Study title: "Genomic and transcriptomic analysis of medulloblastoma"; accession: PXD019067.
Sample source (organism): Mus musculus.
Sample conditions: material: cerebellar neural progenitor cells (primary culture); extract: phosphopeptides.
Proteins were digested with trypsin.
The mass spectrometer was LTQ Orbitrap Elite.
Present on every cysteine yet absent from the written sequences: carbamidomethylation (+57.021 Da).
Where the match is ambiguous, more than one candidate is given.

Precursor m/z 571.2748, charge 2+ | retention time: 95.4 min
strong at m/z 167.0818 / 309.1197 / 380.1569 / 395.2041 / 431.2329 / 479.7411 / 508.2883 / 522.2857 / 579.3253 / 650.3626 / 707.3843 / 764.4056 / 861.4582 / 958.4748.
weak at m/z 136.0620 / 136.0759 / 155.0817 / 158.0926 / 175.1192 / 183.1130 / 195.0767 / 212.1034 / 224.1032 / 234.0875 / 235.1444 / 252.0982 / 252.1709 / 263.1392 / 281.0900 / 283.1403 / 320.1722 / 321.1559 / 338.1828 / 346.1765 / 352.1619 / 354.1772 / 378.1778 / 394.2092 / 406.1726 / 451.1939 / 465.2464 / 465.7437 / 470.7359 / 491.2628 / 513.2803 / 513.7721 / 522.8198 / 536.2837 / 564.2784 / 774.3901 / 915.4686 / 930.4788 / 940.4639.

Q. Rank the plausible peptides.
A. LS(ph)PGGAALGYR, near certain

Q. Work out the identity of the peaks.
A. immonium Y (136.0759); internal-PG (155.0817); y1-NH3 (158.0926); y1 (175.1192); b2-H3PO4 (183.1130); internal-PGG (212.1034); b2 (281.0900); internal-PGGA (283.1403); y2-H2O (320.1722); y2-NH3 (321.1559); y2 (338.1828); internal-PGGAA (354.1772); y3-NH3 (378.1778); b5-H3PO4 (394.2092); y3 (395.2041); y9²⁺ (431.2329); b6-H3PO4 (465.2464); y10-H3PO4²⁺ (465.7437); y4-NH3 (491.2628); y4 (508.2883); precursor-H3PO4²⁺ (522.2857); b7-H3PO4 (536.2837); y5 (579.3253); y6 (650.3626); y7 (707.3843); y8 (764.4056); y9 (861.4582); y10-H3PO4 (930.4788)

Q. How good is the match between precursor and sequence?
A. The calculated value is m/z 571.2737, and the resulting error is +1.9 ppm.

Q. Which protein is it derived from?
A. RNA-binding protein 15 (Rbm15, Q0VBL3), residues 292 to 302.